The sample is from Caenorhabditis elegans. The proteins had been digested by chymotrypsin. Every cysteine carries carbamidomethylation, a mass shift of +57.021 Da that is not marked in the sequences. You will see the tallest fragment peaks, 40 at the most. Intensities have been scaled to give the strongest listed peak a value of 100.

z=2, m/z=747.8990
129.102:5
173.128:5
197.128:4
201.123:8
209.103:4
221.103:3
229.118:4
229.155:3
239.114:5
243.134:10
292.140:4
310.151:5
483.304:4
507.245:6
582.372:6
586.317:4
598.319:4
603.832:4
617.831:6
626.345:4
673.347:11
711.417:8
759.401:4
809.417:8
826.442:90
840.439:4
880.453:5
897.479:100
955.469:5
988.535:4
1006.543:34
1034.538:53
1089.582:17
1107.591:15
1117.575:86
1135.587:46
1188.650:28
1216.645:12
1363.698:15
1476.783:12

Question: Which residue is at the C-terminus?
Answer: It is leucine or isoleucine (L/I).

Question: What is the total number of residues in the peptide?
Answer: It has 13 residues.

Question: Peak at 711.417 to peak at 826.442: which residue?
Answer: Peak-to-peak difference 115.025; matches aspartate (D), residue mass 115.027.

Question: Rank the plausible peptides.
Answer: RINVVEDAHTVEL
Confidence: 99%

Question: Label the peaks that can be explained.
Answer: 598.319 y5, 483.304 b4, 582.372 b5 +V, 711.417 b6 +E, 826.442 b7 +D, 897.479 b8 +A, 1034.538 b9 +H, 1135.587 b10 +T, 617.831 b11++ +V, 1363.698 b12 +E, 243.134 y2-H2O, 809.417 b7-NH3, 880.453 b8-NH3, 1117.575 b10-H2O, 1216.645 b11-H2O, 673.347 b12-H2O++, 1006.543 a9, 1107.591 a10, 173.128 int(TV-CO), 201.123 int(TV), 209.103 int(AH), 221.103 int(HT-H2O), 229.118 int(VE), 239.114 int(HT), 292.140 int(AHT-H2O), 310.151 int(AHT)

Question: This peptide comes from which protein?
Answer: Probable glycerol-3-phosphate dehydrogenase 2 (gpdh-2, P34517), residues 231 to 243.

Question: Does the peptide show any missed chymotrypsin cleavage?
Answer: None were missed.

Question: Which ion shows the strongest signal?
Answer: At m/z 897.479: b8, corresponding to the first 8 residues (RINVVEDA), charge 1+.

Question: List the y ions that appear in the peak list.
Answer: y5.